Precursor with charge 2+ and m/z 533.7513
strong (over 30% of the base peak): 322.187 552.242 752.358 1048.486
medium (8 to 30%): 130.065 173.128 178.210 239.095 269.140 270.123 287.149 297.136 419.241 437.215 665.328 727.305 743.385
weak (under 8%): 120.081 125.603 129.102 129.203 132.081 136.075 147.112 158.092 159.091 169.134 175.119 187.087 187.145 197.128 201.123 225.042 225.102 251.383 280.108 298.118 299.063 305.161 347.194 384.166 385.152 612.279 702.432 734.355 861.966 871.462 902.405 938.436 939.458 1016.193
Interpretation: QWSLDDFR 99%
Molecular formula: C48H67N13O15
Calculated monoisotopic mass: 1065.4880 Da
Intensity explained: 62%
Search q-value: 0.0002
Source protein: U2 snRNP-associated SURP motif-containing protein isoform X1 (LOC113501834, A0A7E5WES7)
Residues: 385-392
Precursor neutral mass: 1065.488 Da
Order taken from the database: none
Marked peaks: 752.358 [y6] | 322.187 [y2] | 552.242 [y4] | 727.305 [b6-H2O] | 665.328 [y5] | 287.149 [a2] | 437.215 [y3] | 173.128 [int. SL-CO] | 297.136 [b2-H2O] | 938.436 [y7] | 175.119 [y1] | 298.118 [b2-NH3] | 612.279 [b5-H2O] | 385.152 [b3-NH3] | 305.161 [y2-NH3] | 120.081 [F immonium] | 201.123 [int. SL] | 384.166 [b3-H2O] | 734.355 [y6-H2O] | 159.091 [W immonium] | 158.092 [y1-NH3]

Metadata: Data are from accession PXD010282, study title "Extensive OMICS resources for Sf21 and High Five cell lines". The study covers Spodoptera frugiperda and Trichoplusia ni. Conditions of this sample: strain: High Five; material: cells; extract: tryptic peptides, high pH reversed-phase prefractionated; method: MaxQuant Andromeda peak list, HCD FTMS. Cleavage enzyme: trypsin. Multiply charged fragments may be listed at their singly charged m/z, since the data were charge-deconvoluted.